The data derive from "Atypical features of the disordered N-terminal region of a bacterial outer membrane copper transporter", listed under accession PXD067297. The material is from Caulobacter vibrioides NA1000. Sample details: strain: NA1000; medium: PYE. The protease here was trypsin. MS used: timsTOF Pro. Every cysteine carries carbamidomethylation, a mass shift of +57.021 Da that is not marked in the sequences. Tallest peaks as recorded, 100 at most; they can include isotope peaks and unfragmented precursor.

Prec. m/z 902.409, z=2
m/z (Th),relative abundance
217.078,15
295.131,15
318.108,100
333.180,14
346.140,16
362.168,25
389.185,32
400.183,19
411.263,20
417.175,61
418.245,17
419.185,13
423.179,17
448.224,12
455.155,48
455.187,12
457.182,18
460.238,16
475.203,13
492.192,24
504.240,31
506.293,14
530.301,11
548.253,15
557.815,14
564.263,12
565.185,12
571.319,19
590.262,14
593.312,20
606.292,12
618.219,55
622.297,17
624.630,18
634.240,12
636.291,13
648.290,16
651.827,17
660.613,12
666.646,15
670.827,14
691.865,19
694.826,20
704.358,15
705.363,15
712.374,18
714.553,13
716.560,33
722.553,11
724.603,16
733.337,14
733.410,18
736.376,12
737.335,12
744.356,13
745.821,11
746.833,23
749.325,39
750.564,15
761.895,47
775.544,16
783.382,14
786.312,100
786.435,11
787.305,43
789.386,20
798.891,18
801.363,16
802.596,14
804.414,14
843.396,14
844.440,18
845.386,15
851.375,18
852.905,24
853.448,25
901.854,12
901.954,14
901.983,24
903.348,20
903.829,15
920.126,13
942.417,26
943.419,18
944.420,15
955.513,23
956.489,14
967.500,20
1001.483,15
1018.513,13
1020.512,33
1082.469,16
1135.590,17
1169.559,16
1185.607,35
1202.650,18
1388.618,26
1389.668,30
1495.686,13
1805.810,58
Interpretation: AMDVFANLRPAYCFE
Confidence: 99%
PTMs: only the fixed ones | Matched intensity: 32% | Source protein: 3-isopropylmalate dehydrogenase (leuB, Q9ABN3) | Taxon: Caulobacter vibrioides | Measured neutral mass: 1802.803 Da | Stretches of unproven order: A1-M2, F5-A6, P10-A11, F14-E15
Matched peaks: y6 (786.312) | b3 (318.108) | b4 (417.175) | y4 (618.219) | y3 (455.155) | b7 (749.325) | a4 (389.185) | y7 (942.417) | int DVF (362.168) | int PAYC (492.192) | b13-NH3++ (746.833) | y7 M+1 (943.419) | int MDV (346.140) | y9 (1169.559) | y13++ (801.363) | y2 (295.131) | y7 M+2 (944.420) | b8-NH3 (845.386) | b9-NH3 (1001.483) | b9 (1018.513)